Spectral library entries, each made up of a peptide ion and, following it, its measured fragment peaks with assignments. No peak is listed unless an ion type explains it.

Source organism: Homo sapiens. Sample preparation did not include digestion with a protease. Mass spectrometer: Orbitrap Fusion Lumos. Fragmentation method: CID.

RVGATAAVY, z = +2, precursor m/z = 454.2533
136.076 [3%] immonium Y
182.082 [36%] y1
281.150 [8%] y2
314.183 [7%] b7^2
352.188 [1%] y3
354.712 [7%] b8-H2O^2
363.717 [51%] b8^2
485.284 [1%] b5
556.322 [2%] b6
627.359 [24%] b7
726.428 [100%] b8
Certainty: 0.98

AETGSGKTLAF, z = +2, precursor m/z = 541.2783
166.086 [30%] y1
237.123 [25%] y2
428.178 [13%] b5-H2O
432.234 [78%] y9-H2O^2
441.242 [13%] y9^2
449.735 [38%] b10-H2O^2
458.739 [13%] b10^2
636.373 [26%] y6
780.428 [27%] y8
845.432 [49%] b9
881.473 [50%] y9
898.464 [34%] b10-H2O
916.472 [100%] b10
Certainty: 0.99

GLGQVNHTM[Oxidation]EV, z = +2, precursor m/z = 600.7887
229.118 [16%] y2-H2O
438.234 [16%] b5-NH3
515.735 [33%] y9^2
533.240 [20%] b10-H2O^2
533.742 [23%] b10-H2O^2 iso1
542.248 [100%] b10^2
568.789 [44%] precursor-CH4SO^2
632.273 [14%] y5
706.363 [19%] b7
728.301 [8%] y6-H2O
746.313 [39%] y6
807.413 [7%] b8
845.383 [33%] y7
954.449 [45%] b9
1030.462 [12%] y9
Certainty: 0.99

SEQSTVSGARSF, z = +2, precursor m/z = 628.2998
253.118 [25%] y2
345.139 [8%] b3
372.198 [8%] internal SGAR
409.219 [47%] y3
480.257 [8%] y4
511.256 [8%] y10-H2O^2
515.208 [8%] b5-H2O
520.262 [21%] y10^2
536.755 [19%] b11-H2O^2
537.280 [51%] y5
545.759 [24%] b11^2
606.297 [17%] y6-H2O
624.310 [100%] y6
701.313 [15%] b7-H2O
723.380 [48%] y7
776.343 [9%] b8
824.427 [16%] y8
829.369 [8%] b9-H2O
847.379 [27%] b9
911.458 [22%] y9
1003.481 [70%] b10
Certainty: 0.99

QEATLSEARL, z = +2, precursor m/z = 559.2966
240.098 [13%] b2-H2O
288.203 [12%] y2
359.240 [51%] y3
413.166 [22%] b4-NH3
484.744 [18%] b9-H2O^2
488.283 [21%] y4
493.750 [50%] b9^2
525.266 [13%] b5-H2O
575.314 [100%] y5
688.398 [41%] y6
741.338 [23%] b7-H2O
789.448 [26%] y7
860.485 [47%] y8
969.463 [19%] b9-NH3
Certainty: 0.99